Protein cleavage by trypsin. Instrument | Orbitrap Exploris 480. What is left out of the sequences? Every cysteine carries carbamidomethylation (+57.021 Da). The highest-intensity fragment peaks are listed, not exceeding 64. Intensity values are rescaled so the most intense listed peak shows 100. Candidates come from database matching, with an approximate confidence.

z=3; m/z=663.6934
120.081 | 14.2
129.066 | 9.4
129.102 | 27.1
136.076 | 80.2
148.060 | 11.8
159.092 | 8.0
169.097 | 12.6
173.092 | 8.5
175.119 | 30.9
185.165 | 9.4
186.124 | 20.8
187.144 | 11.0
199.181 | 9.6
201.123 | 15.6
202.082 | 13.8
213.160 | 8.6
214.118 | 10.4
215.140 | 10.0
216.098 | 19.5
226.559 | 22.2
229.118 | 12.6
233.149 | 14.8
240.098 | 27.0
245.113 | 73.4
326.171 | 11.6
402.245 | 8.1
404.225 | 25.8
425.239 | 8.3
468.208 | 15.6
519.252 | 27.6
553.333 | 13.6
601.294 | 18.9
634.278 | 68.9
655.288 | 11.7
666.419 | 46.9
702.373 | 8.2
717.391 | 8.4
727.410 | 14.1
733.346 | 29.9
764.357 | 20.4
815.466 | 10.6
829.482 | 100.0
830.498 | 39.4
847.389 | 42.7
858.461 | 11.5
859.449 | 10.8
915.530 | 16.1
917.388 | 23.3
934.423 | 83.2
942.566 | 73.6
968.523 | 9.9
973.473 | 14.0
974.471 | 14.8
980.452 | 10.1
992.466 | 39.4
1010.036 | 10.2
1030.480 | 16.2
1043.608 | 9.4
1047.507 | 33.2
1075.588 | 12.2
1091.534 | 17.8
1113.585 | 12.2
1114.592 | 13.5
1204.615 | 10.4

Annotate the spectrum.
136.076 imm(Y); 175.119 y1; 185.165 internal LV-CO; 186.124 internal NV-CO; 201.123 internal LS; 202.082 internal SN; 213.160 internal LV; 214.118 internal NV; 229.118 internal DL; 326.171 internal PDL; 404.225 y3; 425.239 internal PDLV; 519.252 y4; 553.333 b5; 634.278 y5; 666.419 b6; 733.346 y6; 829.482 b7; 847.389 y7; 917.388 y8-NH3; 934.423 y8; 942.566 b8; 1030.480 y9-NH3; 1047.507 y9

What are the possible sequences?
#1 KPDLVLYILSNVDDQTR: 0.99

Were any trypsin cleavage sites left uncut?
No missed sites.